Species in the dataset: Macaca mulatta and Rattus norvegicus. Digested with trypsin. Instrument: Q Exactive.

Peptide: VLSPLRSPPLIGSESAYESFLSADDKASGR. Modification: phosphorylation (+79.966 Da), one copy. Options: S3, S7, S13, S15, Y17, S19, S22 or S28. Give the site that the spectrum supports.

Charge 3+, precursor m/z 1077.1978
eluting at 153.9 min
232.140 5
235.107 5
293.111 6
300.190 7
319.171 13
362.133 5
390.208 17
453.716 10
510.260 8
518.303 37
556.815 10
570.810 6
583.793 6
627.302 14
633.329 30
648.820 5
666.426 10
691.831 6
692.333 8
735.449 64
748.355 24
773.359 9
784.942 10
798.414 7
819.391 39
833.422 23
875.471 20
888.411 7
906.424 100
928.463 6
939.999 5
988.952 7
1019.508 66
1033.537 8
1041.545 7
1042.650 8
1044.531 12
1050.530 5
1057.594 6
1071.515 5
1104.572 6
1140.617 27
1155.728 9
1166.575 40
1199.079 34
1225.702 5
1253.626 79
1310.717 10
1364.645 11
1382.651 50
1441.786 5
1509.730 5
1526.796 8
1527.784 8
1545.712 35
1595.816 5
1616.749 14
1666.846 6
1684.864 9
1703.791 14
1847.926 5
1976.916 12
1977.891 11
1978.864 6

The site is S7, and the peptide is written VLSPLRS(+79.97)PPLIGSESAYESFLSADDKASGR. The signal assigned to b3 at 300.190 and b6 at 666.426 is compatible with S7 and not with S3. Take b7 at 833.422, b10 at 1140.617 and y23++ at 1199.079: this evidence fits S7 and not S13. The site that agrees with b7 at 833.422, b10 at 1140.617 and y23++ at 1199.079 is S7 and not S15.

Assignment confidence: 0.98
Annotation: y9 906.424 | y10 1019.508 | b7-H3PO4 735.449 | y13 1382.651 | y11 1166.575 | y8 819.391 | y5 518.303 | y14 1545.712 | y23++ 1199.079 | y6 633.329 | b10 1140.617 | y7 748.355 | b7 833.422 | b17-H3PO4++ 875.471 | y4 390.208 | y12++ 627.302 | y15 1616.749 | y16 1703.791 | y3 319.171 | parent-H3PO4+++ 1044.531 | y13-H2O 1364.645 | y9++ 453.716 | b12 1310.717 | b6 666.426 | b16 1684.864 | b11-H3PO4 1155.728 | y14++ 773.359 | y10++ 510.260 | b14 1526.796 | y13++ isotope 692.333 | b3 300.190 | b15-H2O++ 798.414 | y9-H2O 888.411 | y11++ 583.793 | int(YE) 293.111 | b16-H2O 1666.846 | b10++ 570.810 | y13++ 691.831 | b15-H2O 1595.816 | y2 232.140 | parent-NH3+++ 1071.515 | b18-H3PO4++ 939.999 | b17 1847.926 | int(AY) 235.107